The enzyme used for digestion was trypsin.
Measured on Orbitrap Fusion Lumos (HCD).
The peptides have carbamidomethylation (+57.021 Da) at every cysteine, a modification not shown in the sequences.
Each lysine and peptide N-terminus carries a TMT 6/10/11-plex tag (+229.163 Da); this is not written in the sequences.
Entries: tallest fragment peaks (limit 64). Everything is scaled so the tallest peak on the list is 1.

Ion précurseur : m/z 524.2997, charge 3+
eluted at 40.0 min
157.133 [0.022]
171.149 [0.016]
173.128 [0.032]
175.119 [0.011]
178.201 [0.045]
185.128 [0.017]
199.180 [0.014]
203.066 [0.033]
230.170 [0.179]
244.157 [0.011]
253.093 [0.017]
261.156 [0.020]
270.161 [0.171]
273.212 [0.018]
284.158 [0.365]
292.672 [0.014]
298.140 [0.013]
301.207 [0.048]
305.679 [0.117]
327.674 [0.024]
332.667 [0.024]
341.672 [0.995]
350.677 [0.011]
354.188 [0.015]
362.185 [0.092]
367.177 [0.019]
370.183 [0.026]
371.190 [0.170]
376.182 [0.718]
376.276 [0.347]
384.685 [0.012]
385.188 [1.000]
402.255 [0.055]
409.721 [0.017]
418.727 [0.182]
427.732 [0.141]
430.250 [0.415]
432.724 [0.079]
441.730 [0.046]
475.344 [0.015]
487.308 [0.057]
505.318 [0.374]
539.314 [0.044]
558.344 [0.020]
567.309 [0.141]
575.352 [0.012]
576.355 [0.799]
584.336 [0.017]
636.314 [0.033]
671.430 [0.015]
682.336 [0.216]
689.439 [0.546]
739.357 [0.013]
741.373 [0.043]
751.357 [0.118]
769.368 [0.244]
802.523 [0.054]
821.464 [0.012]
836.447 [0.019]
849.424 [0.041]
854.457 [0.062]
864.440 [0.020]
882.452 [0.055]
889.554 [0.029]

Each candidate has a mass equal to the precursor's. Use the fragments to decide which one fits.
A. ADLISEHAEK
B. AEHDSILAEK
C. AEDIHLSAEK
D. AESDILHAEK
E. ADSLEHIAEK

B, that is, AEHDSILAEK.

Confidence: 99%
Identified fragments: 385.188 b5^2, 341.672 b4^2, 576.355 y3, 376.182 b5-H2O^2, 689.439 y4, 430.250 b2, 505.318 y2, 284.158 b3^2, 376.276 y1, 769.368 b5, 682.336 b4, 230.170 tag ion, 567.309 b3, 751.357 b5-H2O, 432.724 b6-H2O^2, 854.457 a6, 487.308 y2-H2O, 402.255 a2, 882.452 b6, 802.523 y5, 301.207 b1, 441.730 b6^2, 539.314 a3, 741.373 a5, 203.066 int DS, 889.554 y6, 332.667 b4-H2O^2, 157.133 int LA-CO, 864.440 b6-H2O, 558.344 y3-H2O, 273.212 a1, 253.093 int HD, 185.128 int LA, 671.430 y4-H2O, 244.157 y2-H2O^2